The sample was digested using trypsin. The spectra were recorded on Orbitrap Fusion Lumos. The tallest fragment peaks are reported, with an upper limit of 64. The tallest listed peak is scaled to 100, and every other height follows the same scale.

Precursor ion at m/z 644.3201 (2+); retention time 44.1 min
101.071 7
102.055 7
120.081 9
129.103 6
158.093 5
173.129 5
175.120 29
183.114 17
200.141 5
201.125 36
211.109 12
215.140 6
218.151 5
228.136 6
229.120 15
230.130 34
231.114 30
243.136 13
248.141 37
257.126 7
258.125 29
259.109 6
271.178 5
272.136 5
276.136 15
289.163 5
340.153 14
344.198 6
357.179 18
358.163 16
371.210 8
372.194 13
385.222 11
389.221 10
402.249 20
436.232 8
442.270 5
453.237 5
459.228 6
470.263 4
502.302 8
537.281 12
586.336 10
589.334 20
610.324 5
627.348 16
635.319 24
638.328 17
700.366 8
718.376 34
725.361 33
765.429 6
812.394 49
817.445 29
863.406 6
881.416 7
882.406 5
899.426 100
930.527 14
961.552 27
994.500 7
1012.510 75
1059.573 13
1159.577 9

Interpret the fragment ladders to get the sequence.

Converting the precursor at m/z 644.3201 (2+) to neutral mass gives 1286.626 Da.

From a start of water plus a proton (19.018), the y ions read from the C-terminal end:
y1 175.120: +156.102 = R
y2 289.163: +114.043 = N
y3 436.232: +147.069 = F
y4 537.281: +101.049 = T
y5 638.328: +101.047 = T
y6 725.361: +87.033 = S
y7 812.394: +87.033 = S
y8 899.426: +87.032 = S
y9 1012.510: +113.084 = L/I
y10 1159.577: +147.067 = F
Subtract the last y ion from the whole peptide (MH+): 128.06 = Q

b series, read from the N-terminus, beginning at a proton (1.007):
b2 276.136: +275.129 = possibly F + Q, or K + M(+15.99)
b3 389.221: +113.085 = L/I

The assignment is QFLSSSTTFNR, and calculation gives its mass as 1286.626 Da. The ladders do not distinguish L from I.

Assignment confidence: near certain
Fragment ions:
a1+: 101.071
imm(F): 120.081
y1-NH3+: 158.093
LS-CO internal: 173.129
y1+: 175.120
LS-H2O internal: 183.114
LS internal: 201.125
a2+: 248.141
b2-H2O+: 258.125
b2-NH3+: 259.109
y2-NH3+: 272.136
b2+: 276.136
y2+: 289.163
b3-H2O+: 371.210
b3-NH3+: 372.194
b3+: 389.221
y3+: 436.232
b4-NH3+: 459.228
y4+: 537.281
p-H2O++: 635.319
y5+: 638.328
y6+: 725.361
y7+: 812.394
y8-H2O+: 881.416
y8-NH3+: 882.406
y8+: 899.426
y9-H2O+: 994.500
y9+: 1012.510
y10+: 1159.577